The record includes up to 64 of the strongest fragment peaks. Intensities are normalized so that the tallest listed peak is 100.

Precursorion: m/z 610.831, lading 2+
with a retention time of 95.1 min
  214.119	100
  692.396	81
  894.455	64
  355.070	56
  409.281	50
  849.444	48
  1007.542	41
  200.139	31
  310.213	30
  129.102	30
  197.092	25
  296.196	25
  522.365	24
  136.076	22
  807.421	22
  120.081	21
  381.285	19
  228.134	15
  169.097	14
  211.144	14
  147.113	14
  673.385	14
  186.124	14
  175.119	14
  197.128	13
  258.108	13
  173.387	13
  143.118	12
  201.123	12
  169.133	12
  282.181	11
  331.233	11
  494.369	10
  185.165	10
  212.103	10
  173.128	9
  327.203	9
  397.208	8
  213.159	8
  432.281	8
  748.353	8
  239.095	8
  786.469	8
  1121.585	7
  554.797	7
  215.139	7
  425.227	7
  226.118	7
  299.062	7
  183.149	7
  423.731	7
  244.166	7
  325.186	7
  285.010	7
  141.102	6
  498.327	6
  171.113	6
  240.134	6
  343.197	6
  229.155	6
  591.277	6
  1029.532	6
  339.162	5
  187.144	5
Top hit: VNISDPYTALK
Probability correct: 99%
Chemical formula: C55H89N13O18; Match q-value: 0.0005; Observed mass: 1219.647 Da; Order taken from the database: P6-Y7, A9-L10
Peak annotations:
y1-H2O 129.102
imm. Y 136.076
y1 147.113
a2 186.124
b2-NH3 197.092
b2 214.119
b3 327.203
y3 331.233
b4-NH3 397.208
y4 432.281
y6 692.396
y7 807.421
y8 894.455
y9 1007.542
y10 1121.585

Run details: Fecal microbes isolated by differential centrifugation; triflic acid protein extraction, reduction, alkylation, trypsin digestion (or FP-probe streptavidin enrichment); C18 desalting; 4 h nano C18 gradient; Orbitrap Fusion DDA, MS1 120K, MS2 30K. Conditions of this sample: organism: human gut microbiota; material: fecal microbes (stool). Protein digestion was performed with trypsin. Fragmentation by HCD; spectra measured on Orbitrap Fusion.